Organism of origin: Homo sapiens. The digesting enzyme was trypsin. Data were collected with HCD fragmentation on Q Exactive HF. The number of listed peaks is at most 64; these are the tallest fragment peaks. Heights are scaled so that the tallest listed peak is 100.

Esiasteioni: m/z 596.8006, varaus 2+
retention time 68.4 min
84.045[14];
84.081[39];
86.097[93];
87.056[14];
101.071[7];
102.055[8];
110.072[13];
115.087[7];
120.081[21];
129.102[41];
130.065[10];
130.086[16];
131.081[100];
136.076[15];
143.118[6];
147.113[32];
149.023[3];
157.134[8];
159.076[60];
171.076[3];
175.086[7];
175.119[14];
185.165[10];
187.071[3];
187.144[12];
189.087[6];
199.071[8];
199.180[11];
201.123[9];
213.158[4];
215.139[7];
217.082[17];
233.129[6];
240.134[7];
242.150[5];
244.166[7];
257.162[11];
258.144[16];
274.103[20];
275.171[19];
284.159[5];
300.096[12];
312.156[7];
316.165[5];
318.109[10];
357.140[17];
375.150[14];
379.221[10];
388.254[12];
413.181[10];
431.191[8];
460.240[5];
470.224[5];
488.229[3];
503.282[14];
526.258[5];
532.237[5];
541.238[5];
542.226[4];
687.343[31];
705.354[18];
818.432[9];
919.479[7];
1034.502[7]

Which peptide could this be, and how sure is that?
SADTLW(ox)DIQK [0.90]

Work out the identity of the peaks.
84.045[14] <imm Q-NH3>;
84.081[39] <imm K-NH3>;
86.097[93] <imm L/I>;
87.056[14] <none>;
101.071[7] <imm Q>;
102.055[8] <none>;
110.072[13] <none>;
115.087[7] <none>;
120.081[21] <none>;
129.102[41] <y1-H2O>;
130.065[10] <none>;
130.086[16] <y1-NH3>;
131.081[100] <a2>;
136.076[15] <none>;
143.118[6] <none>;
147.113[32] <y1>;
149.023[3] <none>;
157.134[8] <none>;
159.076[60] <b2>;
171.076[3] <none>;
175.086[7] <none>;
175.119[14] <none>;
185.165[10] <none>;
187.071[3] <int(AD)>;
187.144[12] <int(TL-CO)>;
189.087[6] <int(DT-CO)>;
199.071[8] <int(DT-H2O)>;
199.180[11] <none>;
201.123[9] <none>;
213.158[4] <none>;
215.139[7] <int(TL)>;
217.082[17] <int(DT)>;
233.129[6] <none>;
240.134[7] <none>;
242.150[5] <int(IQ)>;
244.166[7] <none>;
257.162[11] <y2-H2O>;
258.144[16] <y2-NH3>;
274.103[20] <b3>;
275.171[19] <y2>;
284.159[5] <none>;
300.096[12] <none>;
312.156[7] <none>;
316.165[5] <int(LW(ox))>;
318.109[10] <int(W(ox)D)>;
357.140[17] <b4-H2O>;
375.150[14] <b4>;
379.221[10] <none>;
388.254[12] <y3>;
413.181[10] <none>;
431.191[8] <int(LW(ox)D)>;
460.240[5] <y7++>;
470.224[5] <b5-H2O>;
488.229[3] <b5>;
503.282[14] <y4>;
526.258[5] <none>;
532.237[5] <int(DTLW(ox))>;
541.238[5] <none>;
542.226[4] <none>;
687.343[31] <y5-H2O>;
705.354[18] <y5>;
818.432[9] <y6>;
919.479[7] <y7>;
1034.502[7] <y8>

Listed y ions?
y1, y2, y3, y4, y5, y6, y7 and y8.

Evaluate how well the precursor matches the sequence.
The theoretical m/z is 596.7959, which gives an error of +7.9 ppm.